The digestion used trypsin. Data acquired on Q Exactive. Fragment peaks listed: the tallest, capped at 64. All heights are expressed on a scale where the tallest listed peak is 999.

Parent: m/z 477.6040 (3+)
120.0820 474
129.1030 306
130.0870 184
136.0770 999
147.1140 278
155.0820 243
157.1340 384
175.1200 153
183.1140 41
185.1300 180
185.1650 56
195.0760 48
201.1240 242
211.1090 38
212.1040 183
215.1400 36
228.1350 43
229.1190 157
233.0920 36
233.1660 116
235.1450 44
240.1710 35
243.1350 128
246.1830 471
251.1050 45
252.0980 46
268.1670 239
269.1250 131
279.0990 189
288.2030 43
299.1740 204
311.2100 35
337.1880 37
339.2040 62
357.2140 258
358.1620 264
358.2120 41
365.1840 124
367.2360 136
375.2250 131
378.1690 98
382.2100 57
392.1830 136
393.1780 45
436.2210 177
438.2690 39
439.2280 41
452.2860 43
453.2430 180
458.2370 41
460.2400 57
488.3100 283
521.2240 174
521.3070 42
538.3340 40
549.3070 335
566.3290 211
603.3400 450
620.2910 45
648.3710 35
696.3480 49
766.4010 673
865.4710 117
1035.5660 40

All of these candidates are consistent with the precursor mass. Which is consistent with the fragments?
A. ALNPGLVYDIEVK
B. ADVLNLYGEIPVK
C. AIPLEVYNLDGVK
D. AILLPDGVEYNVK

A
Count of matched b and y ions: 12 for A, 2 for B, 3 for C and 3 for D.

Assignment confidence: near certain
Peak annotations: immonium Y (136.0770), y6 (766.4010), y2 (246.1830), y5 (603.3400), a2 (157.1340), b6-NH3 (549.3070), y1-H2O (129.1030), y4 (488.3100), y1 (147.1140), internal DIE (358.1620), y3-H2O (357.2140), internal PG (155.0820), internal DI-CO (201.1240), internal PGL (268.1670), b6 (566.3290), b3 (299.1740), internal YD (279.0990), y1-NH3 (130.0870), internal NP (212.1040), b5 (453.2430), b2 (185.1300), b5-NH3 (436.2210), internal YDIE (521.2240), internal DI (229.1190), internal PGLV (367.2360), internal YDI (392.1830), y3 (375.2250), internal NPG (269.1250), internal IE (243.1350), y7 (865.4710), internal VYD (378.1690), internal LNPG (382.2100), internal YD-CO (251.1050), internal LN (228.1350), a6 (538.3340), y9 (1035.5660), internal IE-CO (215.1400), b7-NH3 (648.3710)